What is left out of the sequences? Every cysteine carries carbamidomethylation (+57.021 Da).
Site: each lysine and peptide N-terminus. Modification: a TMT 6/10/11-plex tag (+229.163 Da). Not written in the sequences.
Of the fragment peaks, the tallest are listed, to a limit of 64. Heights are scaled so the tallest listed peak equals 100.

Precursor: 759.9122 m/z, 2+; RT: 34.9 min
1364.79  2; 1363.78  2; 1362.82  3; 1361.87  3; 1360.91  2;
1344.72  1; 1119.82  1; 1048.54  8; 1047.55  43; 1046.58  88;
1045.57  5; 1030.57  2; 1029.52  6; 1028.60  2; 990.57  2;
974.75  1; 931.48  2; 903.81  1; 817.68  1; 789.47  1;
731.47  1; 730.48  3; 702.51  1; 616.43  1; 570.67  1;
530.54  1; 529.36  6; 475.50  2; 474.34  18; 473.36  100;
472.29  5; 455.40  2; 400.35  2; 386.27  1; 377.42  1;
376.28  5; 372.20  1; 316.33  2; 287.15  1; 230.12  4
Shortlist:
* GLESNSNDPK (firm)
Mods: only the fixed ones; Elemental formula: C58[13C]8H109N15[15N]2O23; Cleavages seen: 7 of 9; Protein match: Uncharacterized protein (PECAL_5P19970, A0A8J2SVY0); Organism: Pelagomonas calceolata; Precursor neutral mass: 1517.810 Da
Fragment matches: 473.36 is y(2), 1046.58 is b(8), 1047.55 is b(8)+i, 474.34 is y(2)+i, 1029.52 is b(8)-NH3, 529.36 is b(3), 376.28 is y(1), 730.48 is b(5), 990.57 is y(7), 1028.60 is b(8)-H2O, 1030.57 is b(8)-NH3+i, 400.35 is b(2), 455.40 is y(2)-H2O, 931.48 is b(7), 731.47 is b(5)+i, 616.43 is b(4), 530.54 is b(3)+i, 377.42 is y(1)+i

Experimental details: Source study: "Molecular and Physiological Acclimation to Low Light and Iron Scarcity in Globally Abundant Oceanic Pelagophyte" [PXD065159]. The biological source of the sample is Pelagomonas calceolata. Experimental condition: strain: CCMP1756; material: cells; medium: Aquil synthetic seawater; mixed conditions: iron replete, deplete and resupply at high and low light, day and night, plus pooled reference; fraction: 3. Digest: trypsin. The instrument in this experiment was LTQ Orbitrap Velos; ions were fragmented by CID. Fragment masses are of low resolution, good to about 0.5 m/z.